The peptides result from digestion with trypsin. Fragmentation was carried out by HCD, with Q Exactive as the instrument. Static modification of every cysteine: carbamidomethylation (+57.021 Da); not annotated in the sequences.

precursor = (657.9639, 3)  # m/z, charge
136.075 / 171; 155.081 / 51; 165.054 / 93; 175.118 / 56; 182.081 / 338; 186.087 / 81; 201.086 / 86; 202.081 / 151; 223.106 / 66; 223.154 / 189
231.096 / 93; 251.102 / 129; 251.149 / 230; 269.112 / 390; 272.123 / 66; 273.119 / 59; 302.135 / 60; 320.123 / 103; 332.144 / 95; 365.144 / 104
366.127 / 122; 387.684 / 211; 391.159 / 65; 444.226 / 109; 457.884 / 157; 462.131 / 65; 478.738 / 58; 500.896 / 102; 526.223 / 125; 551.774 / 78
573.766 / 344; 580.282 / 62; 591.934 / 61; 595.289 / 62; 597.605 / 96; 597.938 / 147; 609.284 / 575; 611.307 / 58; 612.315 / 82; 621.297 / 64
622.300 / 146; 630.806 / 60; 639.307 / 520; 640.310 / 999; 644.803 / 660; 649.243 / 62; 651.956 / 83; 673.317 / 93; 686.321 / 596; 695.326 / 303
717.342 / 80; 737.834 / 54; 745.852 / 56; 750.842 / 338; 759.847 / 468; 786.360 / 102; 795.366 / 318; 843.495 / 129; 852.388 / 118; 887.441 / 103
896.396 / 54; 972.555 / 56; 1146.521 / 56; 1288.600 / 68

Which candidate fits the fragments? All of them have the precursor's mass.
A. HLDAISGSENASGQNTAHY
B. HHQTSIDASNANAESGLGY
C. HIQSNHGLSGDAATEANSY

C

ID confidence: 99%
Marked peaks:
immonium Y 136.075
y1+ 182.081
int AN 186.087
int EA 201.086
int SN 202.081
a2+ 223.154
int TE 231.096
y2-H2O+ 251.102
b2+ 251.149
y2+ 269.112
int ANS 273.119
int ATE 302.135
y3-H2O+ 365.144
y3-NH3+ 366.127
b7++ 387.684
b8++ 444.226
b9-H2O++ 478.738
b11++ 573.766
b5+ 580.282
b12++ 609.284
b13++ 644.803
p-H2O+++ 651.956
b14-H2O++ 686.321
b14++ 695.326
b6+ 717.342
b15-H2O++ 750.842
b15++ 759.847
b16-H2O++ 786.360
b16++ 795.366
b17++ 852.388
b8+ 887.441
b11+ 1146.521
b13+ 1288.600